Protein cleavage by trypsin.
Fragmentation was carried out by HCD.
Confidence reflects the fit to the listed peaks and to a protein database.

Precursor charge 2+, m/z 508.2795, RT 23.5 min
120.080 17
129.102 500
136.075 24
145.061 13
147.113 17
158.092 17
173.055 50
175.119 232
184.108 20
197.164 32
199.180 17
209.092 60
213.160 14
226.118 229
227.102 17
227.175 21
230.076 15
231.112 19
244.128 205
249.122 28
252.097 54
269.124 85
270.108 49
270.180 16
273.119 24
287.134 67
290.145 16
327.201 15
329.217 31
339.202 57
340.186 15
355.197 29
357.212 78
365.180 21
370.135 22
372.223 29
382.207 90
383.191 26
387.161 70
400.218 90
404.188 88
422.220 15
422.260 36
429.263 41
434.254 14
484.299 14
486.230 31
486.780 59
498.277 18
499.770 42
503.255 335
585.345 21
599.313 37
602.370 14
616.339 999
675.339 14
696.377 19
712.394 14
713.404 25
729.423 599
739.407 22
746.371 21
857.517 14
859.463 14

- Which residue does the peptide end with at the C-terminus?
  Arginine (R).

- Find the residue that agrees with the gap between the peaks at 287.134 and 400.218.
  gap=113.084; residue=leucine or isoleucine (L/I); residue mass=113.084

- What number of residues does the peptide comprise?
  The peptide is 8 residues long.

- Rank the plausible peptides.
  (+43.01)-DKIIVNDR (99%)

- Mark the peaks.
  175.12 -> y1; 290.15 -> y2; 404.19 -> y3; 503.26 -> y4; 616.34 -> y5; 729.42 -> y6; 857.52 -> y7; 429.26 -> y7²⁺; 287.13 -> b2; 400.22 -> b3; 158.09 -> y1-NH3; 273.12 -> y2-NH3; 387.16 -> y3-NH3; 486.23 -> y4-NH3; 599.31 -> y5-NH3; 712.39 -> y6-NH3; 269.12 -> b2-H2O; 270.11 -> b2-NH3; 382.21 -> b3-H2O; 383.19 -> b3-NH3; 355.20 -> b6-NH3²⁺; 372.22 -> a3; 499.77 -> prec-NH3²⁺; 199.18 -> int. II-CO; 213.16 -> int. IV; 227.18 -> int. II; 230.08 -> int. ND; 327.20 -> int. IVN

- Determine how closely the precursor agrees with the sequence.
  Computed m/z 508.2802, giving -1.3 ppm error.

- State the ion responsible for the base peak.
  The peak at m/z 616.339 is the ion y5, which here means the last 5 residues (IVNDR), charge 1+.

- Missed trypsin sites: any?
  Uncut after K2; total 1.

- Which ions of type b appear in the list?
  b2 and b3.